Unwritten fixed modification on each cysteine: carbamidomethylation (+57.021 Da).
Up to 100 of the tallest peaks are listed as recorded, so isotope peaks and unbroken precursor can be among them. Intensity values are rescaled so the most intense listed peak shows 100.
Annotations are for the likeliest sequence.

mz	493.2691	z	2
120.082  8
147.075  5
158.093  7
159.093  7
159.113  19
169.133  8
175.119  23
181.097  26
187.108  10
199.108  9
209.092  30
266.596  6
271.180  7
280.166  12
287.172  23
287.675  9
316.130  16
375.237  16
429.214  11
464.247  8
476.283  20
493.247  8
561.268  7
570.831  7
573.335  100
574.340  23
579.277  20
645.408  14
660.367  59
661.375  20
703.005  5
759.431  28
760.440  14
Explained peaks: 175.12 y1 +R, 375.24 y3 +SL, 476.28 y4 +T, 573.34 y5 +P, 287.17 y5(2+), 660.37 y6 +S, 759.43 y7 +V, 158.09 y1-NH3, 271.18 y2-NH3, 209.09 b2-H2O, 199.11 a2, 159.11 int(VS-CO), 187.11 int(VS), 287.68 y5(2+)+i, 574.34 y5+i, 661.38 y6+i, 760.44 y7+i
Best candidate: EPVSPTSLR (0.99)
Modifications: none
Monoisotopic mass: 984.5240 Da
Precursor error: -0.4 ppm
Matched intensity: 71%
Bonds covered: 6 of 8
Source protein: Vasorin (VASN, Q6EMK4)
Residues: 469-477
Taxon: Homo sapiens
Precursor neutral mass: 984.524 Da
Stretches of unproven order: E1-P2, S7-L8

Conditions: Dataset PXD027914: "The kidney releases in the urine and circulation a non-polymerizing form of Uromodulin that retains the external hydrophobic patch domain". Organism of origin: Homo sapiens. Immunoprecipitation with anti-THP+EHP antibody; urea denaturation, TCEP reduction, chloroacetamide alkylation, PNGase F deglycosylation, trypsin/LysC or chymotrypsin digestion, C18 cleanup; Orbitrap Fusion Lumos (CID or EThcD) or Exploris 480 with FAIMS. Recorded for this sample: material: urine; method: Orbitrap Exploris 480, FAIMS 3 compensation voltages, 180 min gradient. Peptides were generated by digestion with trypsin. Peptides were fragmented with HCD.